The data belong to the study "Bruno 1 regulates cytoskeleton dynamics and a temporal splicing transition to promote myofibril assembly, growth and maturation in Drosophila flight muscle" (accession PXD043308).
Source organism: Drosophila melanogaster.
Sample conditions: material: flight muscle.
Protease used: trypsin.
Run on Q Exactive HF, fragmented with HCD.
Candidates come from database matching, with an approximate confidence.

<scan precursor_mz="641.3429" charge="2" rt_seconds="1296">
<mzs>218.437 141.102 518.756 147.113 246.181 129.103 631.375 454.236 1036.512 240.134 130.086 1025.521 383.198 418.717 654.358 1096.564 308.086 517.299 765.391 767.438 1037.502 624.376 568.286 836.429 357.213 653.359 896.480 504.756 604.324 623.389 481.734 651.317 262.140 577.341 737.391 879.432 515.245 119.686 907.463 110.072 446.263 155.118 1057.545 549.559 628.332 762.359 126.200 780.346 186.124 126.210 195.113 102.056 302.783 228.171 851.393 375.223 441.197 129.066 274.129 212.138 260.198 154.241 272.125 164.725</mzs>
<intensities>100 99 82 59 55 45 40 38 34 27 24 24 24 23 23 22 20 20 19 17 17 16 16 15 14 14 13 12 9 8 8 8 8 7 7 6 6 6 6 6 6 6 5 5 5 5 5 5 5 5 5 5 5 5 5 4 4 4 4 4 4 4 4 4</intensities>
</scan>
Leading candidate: K(+57.02)AEELHAAEVK
Reliability: 70%
Other candidates: (+57.02)-KAEELHAAEVK - 15%
Precursor neutral mass: 1280.671 Da
Ions assigned (top candidate):
- 102.056: immonium E
- 110.072: immonium H
- 129.103: y1-H2O
- 130.086: y1-NH3
- 147.113: y1
- 228.171: y2-H2O
- 240.134: b2-NH3
- 246.181: y2
- 272.125: AAE internal
- 357.213: y3-H2O
- 375.223: y3
- 383.198: b6^2
- 418.717: b7^2
- 446.263: y4
- 454.236: b8^2
- 504.756: y9-NH3^2
- 515.245: b4
- 517.299: y5
- 518.756: b9^2
- 568.286: b10^2
- 628.332: b5
- 654.358: y6
- 737.391: a6
- 765.391: b6
- 767.438: y7
- 836.429: b7
- 896.480: y8
- 907.463: b8
- 1025.521: y9
- 1036.512: b9
- 1096.564: y10